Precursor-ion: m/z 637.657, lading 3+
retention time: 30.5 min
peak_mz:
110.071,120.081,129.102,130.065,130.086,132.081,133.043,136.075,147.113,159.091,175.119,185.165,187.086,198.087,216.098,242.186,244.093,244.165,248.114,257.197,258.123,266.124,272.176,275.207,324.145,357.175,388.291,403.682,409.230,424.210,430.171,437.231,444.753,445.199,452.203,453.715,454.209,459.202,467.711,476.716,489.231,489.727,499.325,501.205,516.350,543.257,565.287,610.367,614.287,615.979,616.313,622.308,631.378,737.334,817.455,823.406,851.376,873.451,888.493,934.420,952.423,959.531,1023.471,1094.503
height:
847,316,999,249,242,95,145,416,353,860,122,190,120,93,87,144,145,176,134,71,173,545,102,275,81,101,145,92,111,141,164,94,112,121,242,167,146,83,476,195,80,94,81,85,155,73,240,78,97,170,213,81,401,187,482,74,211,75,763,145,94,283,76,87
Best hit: AGHWLGDNTAAWDQLKK, probability 0.99
Modifications: none; Theoretical neutral mass: 1909.9435 Da; Share of listed intensity explained: 75%; Bonds covered: 14 of 16; Source protein: Maltase-glucoamylase (MGAM, O43451); Species: Homo sapiens
Assigned peaks:
147.113 y1 +K
275.207 y2 +K
388.291 y3 +L
516.350 y4 +Q
631.378 y5 +D
817.455 y6 +W
409.230 y6++
888.493 y7 +A
444.753 y7++
959.531 y8 +A
266.124 b3 +AGH
452.203 b4 +W
565.287 b5 +L
622.308 b6 +G
737.334 b7 +D
851.376 b8 +N
952.423 b9 +T
476.716 b9++
1023.471 b10 +A
1094.503 b11 +A
129.102 y1-H2O
130.086 y1-NH3
257.197 y2-H2O
499.325 y4-NH3
248.114 b3-H2O
934.420 b9-H2O
467.711 b9-H2O++
424.210 a4
198.087 internal-NT-H2O
216.098 internal-NT
242.186 internal-LK
244.093 internal-DQ
258.123 internal-AW
324.145 internal-HW
357.175 internal-DQL
430.171 internal-WDQ
437.231 internal-HWL
501.205 internal-AWDQ
543.257 internal-WDQL
110.071 imm. H
159.091 imm. W

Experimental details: Taxonomy: Homo sapiens. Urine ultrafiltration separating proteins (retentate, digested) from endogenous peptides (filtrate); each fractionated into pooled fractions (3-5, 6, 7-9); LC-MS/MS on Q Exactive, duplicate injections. The experiment used HCD for fragmentation.